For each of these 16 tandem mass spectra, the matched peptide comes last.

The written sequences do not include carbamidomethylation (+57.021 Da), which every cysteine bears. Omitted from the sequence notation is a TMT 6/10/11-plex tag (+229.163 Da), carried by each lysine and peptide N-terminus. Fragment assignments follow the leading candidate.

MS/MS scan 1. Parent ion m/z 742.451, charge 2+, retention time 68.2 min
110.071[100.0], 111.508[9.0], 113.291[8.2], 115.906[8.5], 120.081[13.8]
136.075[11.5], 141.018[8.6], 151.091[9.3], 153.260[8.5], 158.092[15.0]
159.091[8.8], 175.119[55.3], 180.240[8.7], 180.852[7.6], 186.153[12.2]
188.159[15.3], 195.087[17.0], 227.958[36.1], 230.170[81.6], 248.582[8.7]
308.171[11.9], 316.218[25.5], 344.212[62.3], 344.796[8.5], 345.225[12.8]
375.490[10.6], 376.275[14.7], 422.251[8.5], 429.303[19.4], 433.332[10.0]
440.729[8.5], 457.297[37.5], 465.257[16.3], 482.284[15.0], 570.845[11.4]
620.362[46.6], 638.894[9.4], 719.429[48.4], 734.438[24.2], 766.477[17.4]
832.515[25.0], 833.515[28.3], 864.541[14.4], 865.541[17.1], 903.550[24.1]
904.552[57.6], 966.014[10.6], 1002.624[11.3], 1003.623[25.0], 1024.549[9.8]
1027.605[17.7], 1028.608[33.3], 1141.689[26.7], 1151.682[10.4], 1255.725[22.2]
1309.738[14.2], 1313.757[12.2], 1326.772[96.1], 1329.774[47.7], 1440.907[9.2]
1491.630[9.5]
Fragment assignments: 110.071 is Imm-H, 230.170 is cleaved tag, 344.212 is b1, 175.119 is y1, 719.429 is b4, 620.362 is b3, 457.297 is b2, 316.218 is a1, 832.515 is b5, 903.550 is b6, 429.303 is a2, 1027.605 is y9, 195.087 is internal HG, 465.257 is y4-NH3, 482.284 is y4, 158.092 is y1-NH3, 864.541 is y8, 345.225 is y3, 308.171 is internal AVH, 136.075 is Imm-Y, 570.845 is y10++, 1002.624 is b7
Candidates:
1. NLYVIAVHGIR (prob. 99%)

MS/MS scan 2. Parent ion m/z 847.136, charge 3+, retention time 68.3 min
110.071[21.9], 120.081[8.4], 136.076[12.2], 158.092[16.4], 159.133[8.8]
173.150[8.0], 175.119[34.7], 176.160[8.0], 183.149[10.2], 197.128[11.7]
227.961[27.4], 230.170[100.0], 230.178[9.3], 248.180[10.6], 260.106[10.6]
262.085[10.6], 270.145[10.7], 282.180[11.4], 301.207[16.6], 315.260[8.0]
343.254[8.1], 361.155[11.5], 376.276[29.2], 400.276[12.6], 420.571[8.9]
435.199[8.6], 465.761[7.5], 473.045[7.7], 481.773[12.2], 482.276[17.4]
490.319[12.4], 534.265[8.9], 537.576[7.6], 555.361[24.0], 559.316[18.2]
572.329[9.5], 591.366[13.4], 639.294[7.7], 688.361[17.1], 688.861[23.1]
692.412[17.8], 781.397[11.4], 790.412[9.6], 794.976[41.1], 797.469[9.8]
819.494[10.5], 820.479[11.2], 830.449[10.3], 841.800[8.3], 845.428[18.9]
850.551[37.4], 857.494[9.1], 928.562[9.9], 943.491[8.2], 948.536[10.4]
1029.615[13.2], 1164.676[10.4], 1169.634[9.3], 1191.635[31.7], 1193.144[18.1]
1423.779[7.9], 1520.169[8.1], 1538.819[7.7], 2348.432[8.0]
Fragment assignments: 230.170 is cleaved tag, 850.551 is y8, 175.119 is y1, 555.361 is y5, 688.861 is b8++ isotope, 845.428 is b10++, 559.316 is b6++, 688.361 is b8++, 301.207 is b1, 158.092 is y1-NH3, 282.180 is internal PLA, 781.397 is b9++, 943.491 is b12++
Candidates:
1. AQSEKDEEWQPVVPLAVR (prob. 90%)

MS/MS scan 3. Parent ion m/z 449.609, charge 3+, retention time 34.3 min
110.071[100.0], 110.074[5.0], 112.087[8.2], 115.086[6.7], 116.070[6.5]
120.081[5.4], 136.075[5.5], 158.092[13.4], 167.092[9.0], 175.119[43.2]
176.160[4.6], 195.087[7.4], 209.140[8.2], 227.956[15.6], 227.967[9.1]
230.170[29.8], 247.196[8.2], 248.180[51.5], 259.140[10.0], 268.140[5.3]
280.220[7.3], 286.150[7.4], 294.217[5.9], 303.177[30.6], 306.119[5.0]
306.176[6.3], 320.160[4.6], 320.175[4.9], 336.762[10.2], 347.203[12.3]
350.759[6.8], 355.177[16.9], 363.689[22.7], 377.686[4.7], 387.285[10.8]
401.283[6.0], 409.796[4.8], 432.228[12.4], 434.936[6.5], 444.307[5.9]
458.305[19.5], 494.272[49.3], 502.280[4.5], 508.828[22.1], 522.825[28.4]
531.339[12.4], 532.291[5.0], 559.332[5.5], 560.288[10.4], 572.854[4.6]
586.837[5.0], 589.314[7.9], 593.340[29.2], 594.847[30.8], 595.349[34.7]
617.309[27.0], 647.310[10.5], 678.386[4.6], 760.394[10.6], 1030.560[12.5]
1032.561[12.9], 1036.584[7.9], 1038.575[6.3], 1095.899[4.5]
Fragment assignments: 175.119 is y1, 303.177 is y2, 230.170 is cleaved tag, 522.825 is b5++, 458.305 is b4++, 158.092 is y1-NH3, 760.394 is y6, 647.310 is y5, 112.087 is Imm-R-NH3, 286.150 is y2-NH3, 350.759 is b2++, 401.283 is b3++, 294.217 is b1++
Candidates:
1. KLTNEQR (prob. 99%)

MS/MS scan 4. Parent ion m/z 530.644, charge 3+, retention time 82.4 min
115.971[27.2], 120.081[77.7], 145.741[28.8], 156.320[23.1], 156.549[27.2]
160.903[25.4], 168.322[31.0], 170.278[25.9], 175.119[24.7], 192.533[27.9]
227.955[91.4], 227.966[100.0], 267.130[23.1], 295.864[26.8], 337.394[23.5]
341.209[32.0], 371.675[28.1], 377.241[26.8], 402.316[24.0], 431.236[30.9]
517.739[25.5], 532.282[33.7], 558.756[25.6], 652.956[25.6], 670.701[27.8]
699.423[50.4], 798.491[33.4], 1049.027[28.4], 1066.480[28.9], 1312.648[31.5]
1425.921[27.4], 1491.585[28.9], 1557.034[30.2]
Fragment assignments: 120.081 is Imm-F, 699.423 is b5, 532.282 is y6, 798.491 is b6, 431.236 is y5, 175.119 is y1
Candidates:
1. APSLTVFLTGGAAR (prob. 90%)

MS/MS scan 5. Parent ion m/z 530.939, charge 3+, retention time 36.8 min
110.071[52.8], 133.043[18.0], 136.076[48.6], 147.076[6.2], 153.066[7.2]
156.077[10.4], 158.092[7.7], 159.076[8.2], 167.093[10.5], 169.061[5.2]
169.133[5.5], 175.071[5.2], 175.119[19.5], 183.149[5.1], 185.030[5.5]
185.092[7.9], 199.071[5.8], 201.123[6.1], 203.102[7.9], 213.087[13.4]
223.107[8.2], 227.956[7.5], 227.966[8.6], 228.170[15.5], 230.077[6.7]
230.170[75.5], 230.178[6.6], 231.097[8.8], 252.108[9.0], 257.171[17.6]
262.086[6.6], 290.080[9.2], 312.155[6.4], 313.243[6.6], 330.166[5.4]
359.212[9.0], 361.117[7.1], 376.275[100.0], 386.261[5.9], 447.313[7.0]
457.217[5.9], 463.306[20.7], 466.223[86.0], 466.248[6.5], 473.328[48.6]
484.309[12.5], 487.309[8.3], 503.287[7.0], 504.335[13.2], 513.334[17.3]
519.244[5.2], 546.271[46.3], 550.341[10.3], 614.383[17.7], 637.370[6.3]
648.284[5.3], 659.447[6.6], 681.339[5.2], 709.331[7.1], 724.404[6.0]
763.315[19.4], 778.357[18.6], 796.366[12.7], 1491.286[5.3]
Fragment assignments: 376.275 is y1, 230.170 is cleaved tag, 136.076 is Imm-Y, 546.271 is b3, 463.306 is y2, 778.357 is b5-H2O, 796.366 is b5, 550.341 is y3, 709.331 is b4, 637.370 is y4, 724.404 is y5, 681.339 is a4
Candidates:
1. SNDYSASSSSK (prob. 99%)

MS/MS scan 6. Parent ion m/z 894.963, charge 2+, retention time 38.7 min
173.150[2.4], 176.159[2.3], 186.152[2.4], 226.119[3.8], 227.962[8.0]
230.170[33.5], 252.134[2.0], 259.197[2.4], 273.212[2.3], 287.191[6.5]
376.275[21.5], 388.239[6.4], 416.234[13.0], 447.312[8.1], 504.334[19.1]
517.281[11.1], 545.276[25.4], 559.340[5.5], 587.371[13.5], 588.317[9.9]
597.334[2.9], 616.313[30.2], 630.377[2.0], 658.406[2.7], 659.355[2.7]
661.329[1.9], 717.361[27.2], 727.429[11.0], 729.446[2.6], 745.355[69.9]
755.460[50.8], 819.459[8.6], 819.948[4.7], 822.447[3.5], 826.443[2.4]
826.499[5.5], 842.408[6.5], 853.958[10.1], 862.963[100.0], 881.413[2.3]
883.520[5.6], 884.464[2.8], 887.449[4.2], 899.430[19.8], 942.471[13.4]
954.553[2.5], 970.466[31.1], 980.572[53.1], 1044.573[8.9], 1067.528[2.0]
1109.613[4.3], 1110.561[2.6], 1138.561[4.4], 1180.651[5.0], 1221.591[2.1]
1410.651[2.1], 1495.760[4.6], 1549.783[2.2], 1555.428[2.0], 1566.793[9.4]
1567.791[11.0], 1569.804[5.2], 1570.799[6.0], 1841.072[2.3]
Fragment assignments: 862.963 is parent-CH4SO++, 745.355 is b5, 980.572 is y9-CH4SO, 755.460 is y6-CH4SO, 230.170 is cleaved tag, 970.466 is b8, 616.313 is b4, 717.361 is a5, 545.276 is b3, 376.275 is y1, 899.430 is b7, 504.334 is y3, 587.371 is y4-CH4SO, 942.471 is a8, 416.234 is b2, 517.281 is a3, 588.317 is a4, 1044.573 is y9, 819.459 is y6, 447.312 is y2, 842.408 is b6, 287.191 is b1, 388.239 is a2, 883.520 is y8-CH4SO, 826.499 is y7-CH4SO, 1180.651 is y11-CH4SO, 1138.561 is b10, 1109.613 is y10-CH4SO, 226.119 is internal PGA, 658.406 is y5-CH4SO, 1110.561 is a10, 259.197 is a1, 881.413 is b7-H2O, 1221.591 is b11-CH4SO, 1067.528 is b9
Candidates:
1. GEEAEPGAPAM[Oxidation]GAK (prob. 99%)

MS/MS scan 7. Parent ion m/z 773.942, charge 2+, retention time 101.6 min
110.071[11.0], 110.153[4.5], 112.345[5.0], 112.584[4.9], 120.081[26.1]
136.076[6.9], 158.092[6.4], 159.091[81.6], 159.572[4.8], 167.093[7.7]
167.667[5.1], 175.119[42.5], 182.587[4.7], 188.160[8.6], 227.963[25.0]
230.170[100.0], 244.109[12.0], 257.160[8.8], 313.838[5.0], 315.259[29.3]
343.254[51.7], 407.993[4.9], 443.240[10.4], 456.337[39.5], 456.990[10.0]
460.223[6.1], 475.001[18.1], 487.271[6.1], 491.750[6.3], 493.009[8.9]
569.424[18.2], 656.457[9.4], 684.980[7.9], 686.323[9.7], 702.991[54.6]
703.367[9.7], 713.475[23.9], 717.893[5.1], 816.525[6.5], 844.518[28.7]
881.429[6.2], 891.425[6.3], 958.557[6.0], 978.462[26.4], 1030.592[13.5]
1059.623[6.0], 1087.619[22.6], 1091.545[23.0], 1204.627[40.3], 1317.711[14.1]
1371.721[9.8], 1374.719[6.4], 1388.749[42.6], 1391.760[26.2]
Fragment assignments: 230.170 is cleaved tag, 159.091 is Imm-W, 343.254 is b1, 175.119 is y1, 1204.627 is y10, 456.337 is b2, 315.259 is a1, 844.518 is b6, 978.462 is y8, 713.475 is b5, 1091.545 is y9, 1087.619 is b8, 569.424 is b3, 1030.592 is b7, 244.109 is internal WG, 443.240 is y3-NH3, 703.367 is y5, 656.457 is b4, 257.160 is y2-NH3, 816.525 is a6, 158.092 is y1-NH3, 891.425 is y7, 1059.623 is a8
Candidates:
1. LLLSGMWGWVR (prob. 99%)

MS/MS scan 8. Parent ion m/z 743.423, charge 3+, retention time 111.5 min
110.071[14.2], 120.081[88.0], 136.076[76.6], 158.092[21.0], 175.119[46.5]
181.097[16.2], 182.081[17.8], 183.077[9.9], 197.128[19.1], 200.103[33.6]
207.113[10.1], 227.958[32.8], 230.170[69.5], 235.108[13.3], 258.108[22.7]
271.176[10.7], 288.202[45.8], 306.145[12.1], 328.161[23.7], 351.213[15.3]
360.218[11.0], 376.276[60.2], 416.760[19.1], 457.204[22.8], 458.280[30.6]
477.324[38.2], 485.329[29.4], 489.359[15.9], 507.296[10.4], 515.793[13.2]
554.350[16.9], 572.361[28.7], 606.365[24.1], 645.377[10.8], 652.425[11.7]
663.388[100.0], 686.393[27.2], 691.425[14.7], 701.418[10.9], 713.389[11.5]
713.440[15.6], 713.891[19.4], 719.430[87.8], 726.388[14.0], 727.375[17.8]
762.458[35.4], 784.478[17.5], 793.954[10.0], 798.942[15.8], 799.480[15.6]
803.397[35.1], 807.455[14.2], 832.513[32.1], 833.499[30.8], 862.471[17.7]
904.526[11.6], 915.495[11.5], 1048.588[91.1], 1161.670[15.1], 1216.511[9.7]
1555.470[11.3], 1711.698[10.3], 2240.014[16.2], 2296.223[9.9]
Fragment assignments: 663.388 is y4, 1048.588 is b8, 120.081 is Imm-F, 719.430 is b5, 136.076 is Imm-Y, 230.170 is cleaved tag, 376.276 is y1, 477.324 is y2, 762.458 is y5, 832.513 is b6, 833.499 is y6, 485.329 is b3, 572.361 is b4, 606.365 is y3, 554.350 is b4-H2O, 1161.670 is b9, 235.108 is internal SF, 306.145 is internal YAA, 904.526 is y7, 701.418 is b5-H2O, 645.377 is y4-H2O, 207.113 is internal SF-CO
Candidates:
1. AALSFLTDIYAAVGETK (prob. 99%)

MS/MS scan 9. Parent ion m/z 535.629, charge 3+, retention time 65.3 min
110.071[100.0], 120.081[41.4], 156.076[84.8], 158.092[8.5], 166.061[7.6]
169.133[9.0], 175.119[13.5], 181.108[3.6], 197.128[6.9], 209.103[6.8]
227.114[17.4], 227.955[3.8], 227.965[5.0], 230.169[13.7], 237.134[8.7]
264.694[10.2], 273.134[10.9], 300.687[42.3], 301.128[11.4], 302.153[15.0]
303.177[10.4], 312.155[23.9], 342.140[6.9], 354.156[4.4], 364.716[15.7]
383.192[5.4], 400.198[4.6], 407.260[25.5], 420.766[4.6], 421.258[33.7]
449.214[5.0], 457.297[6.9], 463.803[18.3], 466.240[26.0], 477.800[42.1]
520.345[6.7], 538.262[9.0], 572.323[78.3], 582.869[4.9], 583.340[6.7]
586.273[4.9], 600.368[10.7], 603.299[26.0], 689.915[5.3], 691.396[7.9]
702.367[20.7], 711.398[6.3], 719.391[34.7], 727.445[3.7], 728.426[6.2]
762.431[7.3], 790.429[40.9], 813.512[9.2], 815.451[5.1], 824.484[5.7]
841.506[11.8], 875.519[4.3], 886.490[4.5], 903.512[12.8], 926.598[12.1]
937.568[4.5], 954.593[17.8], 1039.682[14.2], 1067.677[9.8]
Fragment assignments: 110.071 is Imm-H, 572.323 is b4, 120.081 is Imm-F, 790.429 is b6, 719.391 is b5, 421.258 is internal AIVH, 603.299 is y5, 466.240 is y4, 702.367 is y6, 302.153 is y5++, 230.169 is cleaved tag, 175.119 is y1, 903.512 is b7, 301.128 is internal HY, 273.134 is internal HY-CO, 303.177 is y3, 237.134 is internal VH, 158.092 is y1-NH3, 691.396 is a5, 762.431 is a6, 457.297 is b3, 815.451 is y7, 449.214 is y4-NH3, 586.273 is y5-NH3, 400.198 is internal VHY, 886.490 is y8, 875.519 is a7
Candidates:
1. GVADFAIVHYAGR (prob. 99%)

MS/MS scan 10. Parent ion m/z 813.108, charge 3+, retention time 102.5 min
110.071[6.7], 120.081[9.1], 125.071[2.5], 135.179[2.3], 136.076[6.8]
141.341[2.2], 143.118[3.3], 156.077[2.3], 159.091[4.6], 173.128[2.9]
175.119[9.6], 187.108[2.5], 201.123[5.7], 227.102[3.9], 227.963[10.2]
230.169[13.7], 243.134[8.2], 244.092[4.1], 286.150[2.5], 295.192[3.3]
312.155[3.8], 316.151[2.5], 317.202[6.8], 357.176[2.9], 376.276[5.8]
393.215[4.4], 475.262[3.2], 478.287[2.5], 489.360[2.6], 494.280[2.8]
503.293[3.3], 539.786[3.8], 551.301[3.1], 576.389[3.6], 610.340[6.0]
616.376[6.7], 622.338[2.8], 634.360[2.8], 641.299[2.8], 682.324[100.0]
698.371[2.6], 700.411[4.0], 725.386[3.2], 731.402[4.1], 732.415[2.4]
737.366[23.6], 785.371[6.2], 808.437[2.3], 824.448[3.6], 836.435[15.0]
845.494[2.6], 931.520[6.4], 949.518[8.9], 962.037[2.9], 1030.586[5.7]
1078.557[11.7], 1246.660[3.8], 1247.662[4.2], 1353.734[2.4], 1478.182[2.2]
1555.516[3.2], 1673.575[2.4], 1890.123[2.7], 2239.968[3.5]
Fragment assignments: 737.366 is b4, 836.435 is b5, 230.169 is cleaved tag, 1078.557 is b7, 175.119 is y1, 949.518 is b6, 136.076 is Imm-Y, 616.376 is y5, 931.520 is y8, 1030.586 is y9, 1247.662 is y11 isotope, 731.402 is y6, 1246.660 is y11, 503.293 is y4, 494.280 is b2, 622.338 is b3, 316.151 is internal SEV, 286.150 is y2-NH3, 808.437 is a5
Candidates:
1. TYQDVLELSEVSLDISLQR (prob. 99%)

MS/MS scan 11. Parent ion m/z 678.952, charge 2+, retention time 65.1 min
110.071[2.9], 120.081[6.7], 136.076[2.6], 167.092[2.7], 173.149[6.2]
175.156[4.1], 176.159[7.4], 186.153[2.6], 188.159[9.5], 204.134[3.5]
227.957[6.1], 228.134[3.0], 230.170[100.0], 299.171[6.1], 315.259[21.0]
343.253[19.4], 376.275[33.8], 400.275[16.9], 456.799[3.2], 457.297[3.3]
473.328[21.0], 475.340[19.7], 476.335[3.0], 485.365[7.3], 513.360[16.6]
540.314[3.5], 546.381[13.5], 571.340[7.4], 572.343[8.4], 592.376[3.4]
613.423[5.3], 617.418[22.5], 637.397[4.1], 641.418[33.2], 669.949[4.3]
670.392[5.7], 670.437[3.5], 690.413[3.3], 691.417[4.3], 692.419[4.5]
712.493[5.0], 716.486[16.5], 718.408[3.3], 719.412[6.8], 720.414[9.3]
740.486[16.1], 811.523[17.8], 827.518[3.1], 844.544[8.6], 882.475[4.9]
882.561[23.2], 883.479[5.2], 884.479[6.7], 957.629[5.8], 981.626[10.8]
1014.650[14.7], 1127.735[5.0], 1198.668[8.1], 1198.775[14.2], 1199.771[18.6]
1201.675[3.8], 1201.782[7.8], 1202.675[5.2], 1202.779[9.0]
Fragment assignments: 230.170 is cleaved tag, 376.275 is y1, 641.418 is b4, 882.561 is b7, 617.418 is y4, 315.259 is a1, 475.340 is y2, 343.253 is b1, 811.523 is b6, 400.275 is b2, 513.360 is b3, 716.486 is y5, 740.486 is b5, 1014.650 is y8, 546.381 is y3, 981.626 is b8, 844.544 is y6, 485.365 is a3, 299.171 is internal GLQ, 957.629 is y7, 613.423 is a4, 712.493 is a5, 669.949 is parent-H2O++, 670.437 is parent-NH3++, 827.518 is y6-NH3, 228.134 is internal QV
Candidates:
1. IGLQVAAVK (prob. 99%)

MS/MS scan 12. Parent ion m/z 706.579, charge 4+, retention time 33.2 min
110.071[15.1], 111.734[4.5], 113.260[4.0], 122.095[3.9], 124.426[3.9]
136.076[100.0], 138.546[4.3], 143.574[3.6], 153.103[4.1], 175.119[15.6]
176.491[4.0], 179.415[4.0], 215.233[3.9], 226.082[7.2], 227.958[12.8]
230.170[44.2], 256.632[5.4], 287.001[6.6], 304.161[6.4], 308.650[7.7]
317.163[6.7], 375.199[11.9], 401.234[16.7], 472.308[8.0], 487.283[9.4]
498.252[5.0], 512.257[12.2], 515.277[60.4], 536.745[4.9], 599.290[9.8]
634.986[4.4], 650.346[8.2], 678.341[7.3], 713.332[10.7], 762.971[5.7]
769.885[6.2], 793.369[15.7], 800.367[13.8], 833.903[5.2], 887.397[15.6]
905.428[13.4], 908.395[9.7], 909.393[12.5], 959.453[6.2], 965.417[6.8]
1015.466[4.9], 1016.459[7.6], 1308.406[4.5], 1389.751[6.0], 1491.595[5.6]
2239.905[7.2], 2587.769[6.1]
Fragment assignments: 136.076 is Imm-Y, 515.277 is b3, 230.170 is cleaved tag, 401.234 is b2, 793.369 is b5, 887.397 is y8, 175.119 is y1, 110.071 is Imm-H, 800.367 is y7, 512.257 is y4, 375.199 is y3, 713.332 is y6, 599.290 is y5, 908.395 is b6, 487.283 is a3, 650.346 is a4, 472.308 is internal NK, 678.341 is b4, 965.417 is b7, 304.161 is y2, 256.632 is y4++, 498.252 is b3-NH3
Candidates:
1. GNNYDDGENKENQSSNSHAER (prob. 99%)

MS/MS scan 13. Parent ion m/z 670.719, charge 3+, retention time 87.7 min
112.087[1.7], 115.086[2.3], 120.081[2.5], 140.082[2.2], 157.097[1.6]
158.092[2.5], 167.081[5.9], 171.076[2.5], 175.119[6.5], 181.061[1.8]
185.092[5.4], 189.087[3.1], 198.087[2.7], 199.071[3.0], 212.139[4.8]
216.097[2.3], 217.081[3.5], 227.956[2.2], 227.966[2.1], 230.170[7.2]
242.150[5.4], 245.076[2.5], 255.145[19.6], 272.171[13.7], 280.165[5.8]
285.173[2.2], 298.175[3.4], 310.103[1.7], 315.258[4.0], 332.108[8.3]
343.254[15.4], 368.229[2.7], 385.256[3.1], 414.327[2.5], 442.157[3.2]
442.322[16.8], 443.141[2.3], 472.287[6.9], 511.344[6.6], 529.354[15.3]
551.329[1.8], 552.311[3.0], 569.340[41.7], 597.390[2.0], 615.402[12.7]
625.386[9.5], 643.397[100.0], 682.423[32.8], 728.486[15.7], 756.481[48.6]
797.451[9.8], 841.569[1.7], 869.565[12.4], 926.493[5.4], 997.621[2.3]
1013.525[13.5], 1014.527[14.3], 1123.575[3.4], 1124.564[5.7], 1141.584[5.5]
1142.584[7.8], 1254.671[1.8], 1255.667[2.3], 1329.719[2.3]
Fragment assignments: 643.397 is b4, 756.481 is b5, 569.340 is y5, 682.423 is y6, 255.145 is y2-NH3, 442.322 is b2, 728.486 is a5, 343.254 is b1, 529.354 is b3, 1014.527 is y9 isotope, 272.171 is y2, 1013.525 is y9, 615.402 is a4, 869.565 is b6, 797.451 is y7, 625.386 is b4-H2O, 332.108 is internal SED, 230.170 is cleaved tag, 472.287 is y4, 511.344 is b3-H2O, 175.119 is y1, 167.081 is internal PS-H2O, 280.165 is internal LPS-H2O, 1124.564 is y10-NH3, 1141.584 is y10, 185.092 is internal PS, 926.493 is y8, 242.150 is internal LQ, 315.258 is a1, 217.081 is internal SE, 1123.575 is y10-H2O, 298.175 is internal LPS, 189.087 is internal SE-CO, 385.256 is y3, 552.311 is y5-NH3, 199.071 is internal SE-H2O, 198.087 is internal QS-H2O, 368.229 is y3-NH3, 414.327 is a2, 158.092 is y1-NH3, 245.076 is internal ED, 216.097 is internal QS, 1255.667 is y11 isotope, 997.621 is b7, 285.173 is y5++, 1254.671 is y11, 551.329 is y5-H2O, 112.087 is Imm-R-NH3, 841.569 is a6, 157.097 is internal PS-CO
Candidates:
1. LVSNILQSEDLPSLPR (prob. 99%)

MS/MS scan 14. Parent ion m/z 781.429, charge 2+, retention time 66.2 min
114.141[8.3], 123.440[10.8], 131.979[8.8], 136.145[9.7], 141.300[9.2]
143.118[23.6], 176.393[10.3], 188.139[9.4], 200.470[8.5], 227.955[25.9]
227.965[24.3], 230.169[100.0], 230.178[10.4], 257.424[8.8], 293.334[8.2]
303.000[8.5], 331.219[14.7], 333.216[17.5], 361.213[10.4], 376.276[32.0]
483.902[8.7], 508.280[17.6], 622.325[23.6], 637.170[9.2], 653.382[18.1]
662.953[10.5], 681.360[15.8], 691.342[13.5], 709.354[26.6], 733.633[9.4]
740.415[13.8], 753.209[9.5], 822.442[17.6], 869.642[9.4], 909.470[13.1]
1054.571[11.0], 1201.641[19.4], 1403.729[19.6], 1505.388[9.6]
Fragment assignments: 230.169 is cleaved tag, 376.276 is y1, 709.354 is b4, 622.325 is b3, 1201.641 is y8, 653.382 is y3, 822.442 is b5, 508.280 is b2, 333.216 is a1, 681.360 is a4, 740.415 is y4, 691.342 is b4-H2O, 909.470 is b6, 1054.571 is y7, 361.213 is b1
Candidates:
1. MFNSISYNK (prob. 99%)

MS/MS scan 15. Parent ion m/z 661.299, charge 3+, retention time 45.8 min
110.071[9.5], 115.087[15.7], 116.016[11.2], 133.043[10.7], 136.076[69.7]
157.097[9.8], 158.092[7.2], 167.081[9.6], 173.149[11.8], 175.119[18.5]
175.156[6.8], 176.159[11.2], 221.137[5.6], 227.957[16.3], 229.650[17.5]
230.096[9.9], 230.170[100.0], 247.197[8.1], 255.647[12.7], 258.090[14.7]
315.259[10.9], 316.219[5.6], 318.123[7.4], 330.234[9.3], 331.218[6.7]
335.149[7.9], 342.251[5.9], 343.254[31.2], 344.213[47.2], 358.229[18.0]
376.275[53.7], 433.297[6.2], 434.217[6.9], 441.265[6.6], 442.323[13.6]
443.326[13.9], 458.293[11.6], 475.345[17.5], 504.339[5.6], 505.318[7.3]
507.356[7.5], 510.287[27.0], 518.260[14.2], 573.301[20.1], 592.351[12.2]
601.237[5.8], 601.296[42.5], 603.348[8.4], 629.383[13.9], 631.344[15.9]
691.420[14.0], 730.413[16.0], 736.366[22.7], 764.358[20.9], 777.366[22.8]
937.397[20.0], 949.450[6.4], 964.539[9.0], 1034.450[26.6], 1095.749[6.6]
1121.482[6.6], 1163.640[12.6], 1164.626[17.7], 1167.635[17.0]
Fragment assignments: 230.170 is cleaved tag, 136.076 is Imm-Y, 344.213 is b1, 601.296 is b3, 1034.450 is y9, 777.366 is y7, 736.366 is a4, 764.358 is b4, 573.301 is a3, 937.397 is y8, 175.119 is y1, 133.043 is Imm-C(cam), 335.149 is y2, 318.123 is y2-NH3, 158.092 is y1-NH3, 434.217 is y3, 1121.482 is y10, 441.265 is b2, 601.237 is internal PCGTNA, 316.219 is a1
Candidates:
1. NPCYPSPCGTNAVCR (prob. 99%)

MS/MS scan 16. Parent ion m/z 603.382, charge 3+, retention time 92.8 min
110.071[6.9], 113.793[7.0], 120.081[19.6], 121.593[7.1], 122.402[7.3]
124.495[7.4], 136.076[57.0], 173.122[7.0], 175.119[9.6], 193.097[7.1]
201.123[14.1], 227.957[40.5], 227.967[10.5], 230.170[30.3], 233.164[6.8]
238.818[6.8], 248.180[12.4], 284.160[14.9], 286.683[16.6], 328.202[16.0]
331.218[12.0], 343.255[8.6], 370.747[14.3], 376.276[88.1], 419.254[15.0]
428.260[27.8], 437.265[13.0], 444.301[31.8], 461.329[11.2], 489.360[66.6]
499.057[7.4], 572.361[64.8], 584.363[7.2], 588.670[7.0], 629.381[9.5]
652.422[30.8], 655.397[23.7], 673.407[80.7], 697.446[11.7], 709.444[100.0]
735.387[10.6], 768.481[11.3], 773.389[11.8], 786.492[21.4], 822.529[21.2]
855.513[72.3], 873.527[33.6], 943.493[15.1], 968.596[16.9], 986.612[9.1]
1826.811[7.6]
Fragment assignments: 709.444 is y4, 376.276 is y1, 673.407 is b4, 855.513 is b6-H2O, 489.360 is y2, 572.361 is b3, 136.076 is Imm-Y, 873.527 is b6, 444.301 is b2, 652.422 is y3, 230.170 is cleaved tag, 655.397 is b4-H2O, 786.492 is b5, 822.529 is y5, 968.596 is b7-H2O, 201.123 is internal IS, 331.218 is b1, 768.481 is b5-H2O, 986.612 is b7
Candidates:
1. TLQTISLLGYLK (prob. 99%)

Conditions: The analysed material came from Drosophila melanogaster. Sample conditions: material: embryos; time: 18-24 h after egg laying; extract: anti-HA immunoprecipitation; mixed conditions: BRWD3-HA IP and Oregon-R control IP, 3 replicates each. Protein digestion was performed with trypsin. The instrument was Orbitrap Fusion, and the fragmentation method was HCD.